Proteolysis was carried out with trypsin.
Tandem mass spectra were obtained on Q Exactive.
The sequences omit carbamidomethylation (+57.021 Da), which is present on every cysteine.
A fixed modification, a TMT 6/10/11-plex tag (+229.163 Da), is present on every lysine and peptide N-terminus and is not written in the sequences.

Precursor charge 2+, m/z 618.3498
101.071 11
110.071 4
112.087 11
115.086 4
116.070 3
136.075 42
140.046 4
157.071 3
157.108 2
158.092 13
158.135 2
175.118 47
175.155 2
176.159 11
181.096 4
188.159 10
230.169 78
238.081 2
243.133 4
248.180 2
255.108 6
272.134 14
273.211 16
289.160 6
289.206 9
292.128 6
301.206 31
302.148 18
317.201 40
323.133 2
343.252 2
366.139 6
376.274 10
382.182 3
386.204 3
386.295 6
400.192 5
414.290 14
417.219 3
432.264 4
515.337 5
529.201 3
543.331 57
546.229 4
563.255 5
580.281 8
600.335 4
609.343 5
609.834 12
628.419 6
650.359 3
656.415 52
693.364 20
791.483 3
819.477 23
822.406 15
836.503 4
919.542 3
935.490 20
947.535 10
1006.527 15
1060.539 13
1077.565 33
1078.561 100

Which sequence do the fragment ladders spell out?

The precursor's neutral mass is 1234.685 Da, given m/z 618.3498 and charge 2+.

In the y series, reading runs from the C-terminus and begins at water plus a proton (19.018):
y1 175.118: +156.100 = R
y2 289.160: +114.042 = N
y3 417.219: +128.059 = Q
y4 580.281: +163.062 = Y
y5 693.364: +113.083 = L/I
y6 822.406: +129.042 = E
y7 935.490: +113.084 = L/I
Step from the last y ion to MH+: 300.20 = A with the terminal +229.16

Series: b; read from: N-terminus; start: a proton (1.007):
b1 301.206: +300.199 = A with the terminal +229.16
b2 414.290: +113.084 = L/I
b3 543.331: +129.041 = E
b4 656.415: +113.084 = L/I
b5 819.477: +163.062 = Y
b6 947.535: +128.058 = Q
Going from the last b ion to the whole peptide (MH+ minus water): 270.15 = a gap, perhaps N + R

The match is the peptide AIEIYQNR. Its calculated mass is 1234.687 Da. The masses do not tell L from I, so that choice is not read from the ladders.

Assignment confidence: very strong
Peak assignments:
101.071  imm Q
112.087  imm R-NH3
136.075  imm Y
157.108  y1-H2O
158.092  y1-NH3
175.118  y1
230.169  tag ion
243.133  IE internal
272.134  y2-NH3
273.211  a1
289.160  y2
292.128  YQ internal
301.206  b1
386.295  a2
400.192  y3-NH3
414.290  b2
417.219  y3
515.337  a3
543.331  b3
563.255  y4-NH3
580.281  y4
609.343  precursor-H2O(2+)
609.834  precursor-NH3(2+)
628.419  a4
656.415  b4
693.364  y5
791.483  a5
819.477  b5
822.406  y6
919.542  a6
935.490  y7
947.535  b6